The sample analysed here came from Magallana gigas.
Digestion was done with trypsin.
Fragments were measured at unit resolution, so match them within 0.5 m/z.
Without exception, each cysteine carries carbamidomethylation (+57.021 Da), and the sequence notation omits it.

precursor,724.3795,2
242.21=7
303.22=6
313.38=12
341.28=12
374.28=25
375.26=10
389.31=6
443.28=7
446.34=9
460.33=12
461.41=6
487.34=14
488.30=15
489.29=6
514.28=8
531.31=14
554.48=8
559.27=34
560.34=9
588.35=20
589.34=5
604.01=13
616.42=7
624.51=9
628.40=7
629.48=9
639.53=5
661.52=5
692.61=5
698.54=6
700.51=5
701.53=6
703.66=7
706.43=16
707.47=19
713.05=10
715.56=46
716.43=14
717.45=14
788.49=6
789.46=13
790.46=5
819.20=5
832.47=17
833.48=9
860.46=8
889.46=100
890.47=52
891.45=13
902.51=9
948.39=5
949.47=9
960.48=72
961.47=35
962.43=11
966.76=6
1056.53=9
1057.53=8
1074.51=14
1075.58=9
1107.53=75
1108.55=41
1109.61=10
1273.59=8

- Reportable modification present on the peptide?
  No, nothing to report.

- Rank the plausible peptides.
  LGAVFAGDETIAQR
Confidence: confident
Could also be: none found

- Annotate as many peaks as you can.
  {"242.21": "b3", "303.22": "y2", "341.28": "b4", "374.28": "y3", "460.33": "a5", "487.34": "y4", "488.30": "b5", "489.29": "b5 iso1", "531.31": "a6", "554.48": "y10++", "559.27": "b6", "560.34": "b6 iso1", "588.35": "y5", "589.34": "y5 iso1", "604.01": "y11++", "616.42": "b7", "639.53": "y12++", "700.51": "y6-NH3", "715.56": "p-H2O++", "717.45": "y6", "832.47": "y7", "833.48": "y7 iso1", "860.46": "b9", "889.46": "y8", "890.47": "y8 iso1", "960.48": "y9", "1056.53": "b11-H2O", "1074.51": "b11", "1075.58": "b11 iso1", "1107.53": "y10", "1108.55": "y10 iso1", "1273.59": "b13"}

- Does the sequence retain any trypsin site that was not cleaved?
  Zero missed sites.